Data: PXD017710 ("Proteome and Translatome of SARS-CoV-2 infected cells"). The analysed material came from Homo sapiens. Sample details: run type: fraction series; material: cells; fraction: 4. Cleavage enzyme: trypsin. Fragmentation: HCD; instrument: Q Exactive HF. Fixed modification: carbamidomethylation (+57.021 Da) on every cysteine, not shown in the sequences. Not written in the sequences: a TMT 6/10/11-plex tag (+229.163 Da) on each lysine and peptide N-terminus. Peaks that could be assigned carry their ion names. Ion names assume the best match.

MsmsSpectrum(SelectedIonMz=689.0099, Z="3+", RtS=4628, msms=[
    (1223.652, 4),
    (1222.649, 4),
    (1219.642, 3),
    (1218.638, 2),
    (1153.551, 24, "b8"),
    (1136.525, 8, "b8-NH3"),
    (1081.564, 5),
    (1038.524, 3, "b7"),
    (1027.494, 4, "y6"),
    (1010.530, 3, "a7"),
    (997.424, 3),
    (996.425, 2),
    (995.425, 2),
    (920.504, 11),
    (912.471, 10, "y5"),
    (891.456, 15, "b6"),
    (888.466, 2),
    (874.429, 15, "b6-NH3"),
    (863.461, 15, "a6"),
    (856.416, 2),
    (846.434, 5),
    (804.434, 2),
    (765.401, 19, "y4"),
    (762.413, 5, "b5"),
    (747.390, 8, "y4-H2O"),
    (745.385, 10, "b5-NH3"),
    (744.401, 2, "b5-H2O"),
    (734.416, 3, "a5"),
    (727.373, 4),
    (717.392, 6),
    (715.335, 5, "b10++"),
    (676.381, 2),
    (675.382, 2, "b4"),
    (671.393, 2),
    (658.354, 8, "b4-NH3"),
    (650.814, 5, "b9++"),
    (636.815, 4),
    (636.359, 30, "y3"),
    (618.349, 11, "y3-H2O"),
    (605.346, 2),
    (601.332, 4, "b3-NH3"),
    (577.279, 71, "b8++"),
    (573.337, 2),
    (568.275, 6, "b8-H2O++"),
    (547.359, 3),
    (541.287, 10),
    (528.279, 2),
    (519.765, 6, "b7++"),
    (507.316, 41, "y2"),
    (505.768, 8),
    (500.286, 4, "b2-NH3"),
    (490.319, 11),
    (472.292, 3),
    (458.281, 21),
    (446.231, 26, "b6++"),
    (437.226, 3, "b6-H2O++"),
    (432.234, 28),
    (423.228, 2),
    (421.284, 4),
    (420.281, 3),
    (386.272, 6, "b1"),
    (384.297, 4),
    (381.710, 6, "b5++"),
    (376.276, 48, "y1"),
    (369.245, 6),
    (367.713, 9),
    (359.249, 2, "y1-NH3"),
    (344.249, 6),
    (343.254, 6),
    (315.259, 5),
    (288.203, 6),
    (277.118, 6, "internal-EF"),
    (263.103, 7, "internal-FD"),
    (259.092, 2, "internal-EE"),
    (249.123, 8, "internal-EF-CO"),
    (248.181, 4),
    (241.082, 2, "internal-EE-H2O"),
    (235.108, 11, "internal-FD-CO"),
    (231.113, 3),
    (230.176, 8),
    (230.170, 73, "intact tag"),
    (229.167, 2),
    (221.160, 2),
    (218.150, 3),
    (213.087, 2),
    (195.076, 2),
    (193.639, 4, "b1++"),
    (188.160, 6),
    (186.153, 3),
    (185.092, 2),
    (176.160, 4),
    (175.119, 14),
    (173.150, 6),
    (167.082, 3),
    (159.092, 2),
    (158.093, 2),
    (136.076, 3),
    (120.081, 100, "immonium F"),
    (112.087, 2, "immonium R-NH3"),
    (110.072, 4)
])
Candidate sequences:
#1 RMTGSEFDFEEMK, 0.99
Modified residues: only the fixed ones
Chemical formula: C84[13C]8H143N19[15N]2O28S2
Calculated monoisotopic mass: 2064.0062 Da
Precursor mass error: +0.8 ppm
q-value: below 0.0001
Protein: Rab GDP dissociation inhibitor beta (GDI2, P50395)
Species: Homo sapiens
Order not shown by the fragments: M2-G4
Probable second peptide in the scan: LDPFADGGK [z=2] - 458.281 -> b2, 490.319 -> y3, 605.346 -> y4, 676.381 -> y5, 888.466 -> b6, 920.504 -> y7